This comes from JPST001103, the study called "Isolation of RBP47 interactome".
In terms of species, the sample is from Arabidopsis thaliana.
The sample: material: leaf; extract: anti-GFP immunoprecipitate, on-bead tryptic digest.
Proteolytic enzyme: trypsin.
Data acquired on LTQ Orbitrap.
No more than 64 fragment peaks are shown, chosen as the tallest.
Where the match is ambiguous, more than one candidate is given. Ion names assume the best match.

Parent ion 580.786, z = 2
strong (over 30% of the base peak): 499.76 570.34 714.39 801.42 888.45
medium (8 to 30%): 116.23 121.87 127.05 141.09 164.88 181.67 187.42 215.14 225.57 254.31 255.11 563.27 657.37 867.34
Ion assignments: 888.45 y9; 801.42 y8; 714.39 y7; 570.34 y5; 499.76 y10-18^2; 255.11 b3-18; 657.37 y6; 127.05 b2-18
Suggested sequence: GSQSSGSPINAR 0.90
Modifications: none; Formula: C45H77N17O19; Explained intensity: 73%; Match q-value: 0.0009; Stretches of unproven order: G1-Q3, P8-R12